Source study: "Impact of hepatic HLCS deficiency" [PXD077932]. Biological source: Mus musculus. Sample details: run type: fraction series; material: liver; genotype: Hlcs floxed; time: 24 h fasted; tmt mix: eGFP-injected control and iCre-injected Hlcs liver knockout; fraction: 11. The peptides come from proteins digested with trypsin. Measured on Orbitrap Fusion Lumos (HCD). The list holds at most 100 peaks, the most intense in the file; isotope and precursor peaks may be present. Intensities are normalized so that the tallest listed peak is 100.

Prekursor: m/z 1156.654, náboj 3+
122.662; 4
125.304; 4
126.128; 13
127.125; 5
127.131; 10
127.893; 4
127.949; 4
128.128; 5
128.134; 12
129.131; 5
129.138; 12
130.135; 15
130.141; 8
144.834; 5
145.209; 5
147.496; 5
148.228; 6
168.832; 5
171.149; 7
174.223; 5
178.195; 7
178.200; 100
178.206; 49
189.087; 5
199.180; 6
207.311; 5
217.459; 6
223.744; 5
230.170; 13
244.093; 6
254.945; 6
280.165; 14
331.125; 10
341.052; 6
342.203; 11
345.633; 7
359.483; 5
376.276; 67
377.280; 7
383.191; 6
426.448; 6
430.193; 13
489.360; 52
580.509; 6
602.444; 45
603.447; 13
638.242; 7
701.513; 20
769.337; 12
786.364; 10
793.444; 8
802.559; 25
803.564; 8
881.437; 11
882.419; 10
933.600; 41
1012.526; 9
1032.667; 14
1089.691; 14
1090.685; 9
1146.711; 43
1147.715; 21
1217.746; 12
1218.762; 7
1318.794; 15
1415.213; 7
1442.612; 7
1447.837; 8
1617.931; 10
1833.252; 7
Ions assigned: 126.128: reporter, 127.125: reporter, 127.131: reporter, 128.128: reporter, 128.134: reporter, 129.131: reporter, 129.138: reporter, 130.135: reporter, 130.141: reporter, 189.087: a2+, 230.170: whole tag, 244.093: int EN, 331.125: b3+, 342.203: int DLL, 376.276: y1+, 377.280: y1+ M+1, 430.193: b4+, 489.360: y2+, 602.444: y3+, 603.447: y3+ M+1, 701.513: y4+, 769.337: b7-NH3+, 786.364: b7+, 802.559: y5+, 803.564: y5+ M+1, 881.437: b8-H2O+, 882.419: b8-NH3+, 933.600: y6+, 1012.526: b9+, 1032.667: y7+, 1089.691: y8+, 1090.685: y8+ M+1, 1146.711: y9+, 1147.715: y9+ M+1, 1217.746: y10+, 1318.794: y11+, 1447.837: y12+, 1617.931: y14+
Candidates:
* SENVQDLLLLDVTPLSLGIETAGGVMTVLIK(tmt) (confidence 0.99)
Formula: C152[13C]4H268N35[15N]O49S; Monoisotopic mass: 3466.9411 Da; Cleavages seen: 17 of 30; From protein: Heat shock cognate 71 kDa protein (Hspa8, P63017); Position in protein: 385-415; Protein's organism: Mus musculus; Measured neutral mass: 3466.940 Da